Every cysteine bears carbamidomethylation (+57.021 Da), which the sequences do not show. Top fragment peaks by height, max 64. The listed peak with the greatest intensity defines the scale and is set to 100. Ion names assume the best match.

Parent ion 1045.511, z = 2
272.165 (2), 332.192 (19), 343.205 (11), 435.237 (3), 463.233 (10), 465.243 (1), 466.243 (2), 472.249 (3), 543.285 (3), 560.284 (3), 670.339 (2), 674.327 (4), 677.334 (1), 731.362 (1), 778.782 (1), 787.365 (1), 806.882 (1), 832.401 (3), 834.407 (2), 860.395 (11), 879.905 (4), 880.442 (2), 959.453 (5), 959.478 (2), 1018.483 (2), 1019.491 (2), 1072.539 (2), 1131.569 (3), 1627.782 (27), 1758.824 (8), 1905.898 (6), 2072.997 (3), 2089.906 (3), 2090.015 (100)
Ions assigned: [(332.192, "b3"), (343.205, "y3"), (435.237, "a4"), (463.233, "b4"), (472.249, "y4"), (543.285, "y5"), (560.284, "b5"), (674.327, "b6"), (731.362, "b7"), (832.401, "b8"), (860.395, "y8"), (879.905, "y16^2"), (959.453, "y9"), (1018.483, "b9"), (1019.491, "b9 13C"), (1072.539, "y10"), (1131.569, "b10"), (1627.782, "y15"), (1758.824, "y16"), (1905.898, "y17"), (2090.015, "precursor")]
Likeliest peptide: AIFMPNGTWIVGEMAEAPR (99%)
Mods: none
Molecular formula: C94H144N24O26S2
Calculated mass: 2089.0125 Da
Share of listed intensity explained: 91%
Backbone bonds with an ion: 13 of 18
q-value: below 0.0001
Measured neutral mass: 2089.007 Da

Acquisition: Protease used: trypsin.